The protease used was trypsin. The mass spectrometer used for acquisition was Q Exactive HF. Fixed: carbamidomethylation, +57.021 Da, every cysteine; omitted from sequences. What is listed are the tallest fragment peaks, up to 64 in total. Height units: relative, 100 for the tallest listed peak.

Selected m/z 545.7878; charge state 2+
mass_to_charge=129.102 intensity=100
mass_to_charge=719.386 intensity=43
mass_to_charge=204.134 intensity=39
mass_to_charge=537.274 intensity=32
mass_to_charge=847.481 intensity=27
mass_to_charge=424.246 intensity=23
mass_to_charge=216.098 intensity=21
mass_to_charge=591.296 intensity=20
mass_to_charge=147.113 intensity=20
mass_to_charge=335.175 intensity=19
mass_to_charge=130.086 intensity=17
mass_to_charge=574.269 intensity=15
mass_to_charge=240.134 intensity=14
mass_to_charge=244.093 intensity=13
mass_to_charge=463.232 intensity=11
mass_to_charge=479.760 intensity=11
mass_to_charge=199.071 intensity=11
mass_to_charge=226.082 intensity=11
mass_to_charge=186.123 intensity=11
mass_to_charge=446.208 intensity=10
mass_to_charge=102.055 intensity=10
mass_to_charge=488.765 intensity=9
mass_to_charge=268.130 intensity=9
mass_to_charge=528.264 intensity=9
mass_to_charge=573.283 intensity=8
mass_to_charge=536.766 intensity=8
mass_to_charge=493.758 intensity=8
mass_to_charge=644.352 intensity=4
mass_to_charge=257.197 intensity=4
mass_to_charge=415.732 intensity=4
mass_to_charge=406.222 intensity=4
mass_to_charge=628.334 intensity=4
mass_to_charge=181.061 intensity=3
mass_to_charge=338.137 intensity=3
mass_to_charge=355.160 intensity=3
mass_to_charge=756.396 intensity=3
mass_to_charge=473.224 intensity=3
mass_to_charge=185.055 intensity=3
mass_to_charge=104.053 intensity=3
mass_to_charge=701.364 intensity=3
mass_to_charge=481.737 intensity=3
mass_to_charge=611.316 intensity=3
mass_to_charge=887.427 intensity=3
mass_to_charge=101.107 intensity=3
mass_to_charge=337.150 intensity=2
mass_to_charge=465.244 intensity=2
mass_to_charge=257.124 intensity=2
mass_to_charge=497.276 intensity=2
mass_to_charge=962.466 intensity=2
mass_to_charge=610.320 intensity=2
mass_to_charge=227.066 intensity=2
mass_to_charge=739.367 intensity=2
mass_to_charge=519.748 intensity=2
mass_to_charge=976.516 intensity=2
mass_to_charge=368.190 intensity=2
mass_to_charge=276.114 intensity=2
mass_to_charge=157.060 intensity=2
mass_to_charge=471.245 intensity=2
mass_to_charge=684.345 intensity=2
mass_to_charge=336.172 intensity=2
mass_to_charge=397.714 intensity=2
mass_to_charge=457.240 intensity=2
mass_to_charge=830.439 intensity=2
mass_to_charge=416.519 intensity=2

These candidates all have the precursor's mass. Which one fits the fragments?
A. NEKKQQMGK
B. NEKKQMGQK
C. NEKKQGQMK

A. Looking at matched b and y ions, we get 14 for A, 10 for B and 10 for C.

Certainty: 99%
Assigned peaks:
101.107,immonium K
102.055,immonium E
104.053,immonium M
129.102,y1-H2O
130.086,y1-NH3
147.113,y1
186.123,y2-H2O
204.134,y2
216.098,a2
226.082,b2-H2O
227.066,b2-NH3
244.093,b2
257.124,int(QQ)
257.197,int(KK)
335.175,y3
355.160,b3-NH3
415.732,y7-NH3(2+)
424.246,y7(2+)
446.208,y4-NH3
463.232,y4
479.760,y8-H2O(2+)
488.765,y8(2+)
537.274,parent-NH3(2+)
574.269,y5-NH3
591.296,y5
610.320,b5-H2O
611.316,b5-NH3
628.334,b5
719.386,y6
739.367,b6-NH3
756.396,b6
847.481,y7
887.427,b7
976.516,y8